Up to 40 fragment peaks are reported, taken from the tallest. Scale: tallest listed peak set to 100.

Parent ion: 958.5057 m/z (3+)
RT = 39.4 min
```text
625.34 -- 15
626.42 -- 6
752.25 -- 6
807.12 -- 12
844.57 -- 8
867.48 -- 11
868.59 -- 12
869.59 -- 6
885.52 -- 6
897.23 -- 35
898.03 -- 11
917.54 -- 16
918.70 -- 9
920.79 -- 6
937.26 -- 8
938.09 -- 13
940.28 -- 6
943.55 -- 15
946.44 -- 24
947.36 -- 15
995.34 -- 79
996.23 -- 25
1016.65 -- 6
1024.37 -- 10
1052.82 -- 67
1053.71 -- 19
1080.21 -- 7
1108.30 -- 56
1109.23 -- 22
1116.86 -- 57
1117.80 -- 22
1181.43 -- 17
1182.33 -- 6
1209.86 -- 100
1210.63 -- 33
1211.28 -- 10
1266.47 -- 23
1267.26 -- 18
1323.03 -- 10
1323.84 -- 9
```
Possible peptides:
- QTLLWQDPVPAVSH[+57.0215]DLVGEAEIASLK | 30%
Measured neutral mass: 2872.495 Da
Annotation:
mz,ion
844.57,y23 3+
867.48,b7-H2O
885.52,b7
897.23,y17 2+
917.54,y9
918.70,y9 isotope
946.44,y18 2+
995.34,y19 2+
1016.65,y10
1052.82,y20 2+
1116.86,y21 2+
1209.86,y22 2+
1266.47,y23 2+
1323.03,y24 2+

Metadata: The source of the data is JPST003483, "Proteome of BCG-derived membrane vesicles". The sample is from Mycobacterium tuberculosis variant bovis BCG. Sample details: strain: BCG; material: membrane vesicles; extract: SDS-PAGE in-gel tryptic digest. Proteolysis: trypsin. Spectrometer: LTQ Orbitrap Velos Pro. The fragment scans are low resolution (about ±0.5 m/z).